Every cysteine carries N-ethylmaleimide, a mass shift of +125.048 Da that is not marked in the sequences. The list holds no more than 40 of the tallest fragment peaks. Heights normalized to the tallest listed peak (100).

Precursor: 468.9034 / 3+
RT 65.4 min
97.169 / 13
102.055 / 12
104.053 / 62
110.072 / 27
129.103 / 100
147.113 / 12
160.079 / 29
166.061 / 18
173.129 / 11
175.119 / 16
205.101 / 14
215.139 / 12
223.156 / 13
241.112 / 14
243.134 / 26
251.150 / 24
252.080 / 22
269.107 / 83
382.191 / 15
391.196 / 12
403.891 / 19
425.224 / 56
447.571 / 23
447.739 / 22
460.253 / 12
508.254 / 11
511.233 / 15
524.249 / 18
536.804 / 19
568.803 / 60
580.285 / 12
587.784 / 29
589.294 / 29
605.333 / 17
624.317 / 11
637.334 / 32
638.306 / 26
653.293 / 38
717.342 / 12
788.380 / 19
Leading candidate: MHLELKETM[Oxidation]TR - confident
Modified residues: oxidation on M9
Mass error: -1.2 ppm
Intensity explained: 66%
Bond coverage: 8 of 10
Organism: Drosophila melanogaster
Order not fixed by the main ion series: T8-T10
Assigned peaks:
  102.055 imm E
  104.053 imm M
  110.072 imm H
  175.119 y(1)+
  215.139 int. LE-CO
  223.156 int. HL-CO
  241.112 a(2)+
  243.134 int. LE
  251.150 int. HL
  269.107 b(2)+
  382.191 b(3)+
  391.196 y(6)++
  425.224 y(10)+++
  447.571 precursor-CH4SO+++
  447.739 y(7)++
  460.253 y(4)-CH4SO+
  511.233 b(4)+
  524.249 y(4)+
  536.804 y(9)-CH4SO++
  568.803 y(9)++
  589.294 y(5)-CH4SO+
  605.333 y(10)-CH4SO++
  624.317 b(5)+
  637.334 y(10)++
  653.293 y(5)+

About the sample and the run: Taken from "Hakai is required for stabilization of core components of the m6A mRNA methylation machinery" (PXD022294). Organism of origin: Drosophila melanogaster. Recorded for this sample: strain: S2R+; material: cells; genotype: control knockdown (lacZ dsRNA). Protease used: trypsin. Tandem mass spectra were obtained on Q Exactive Plus by means of HCD fragmentation.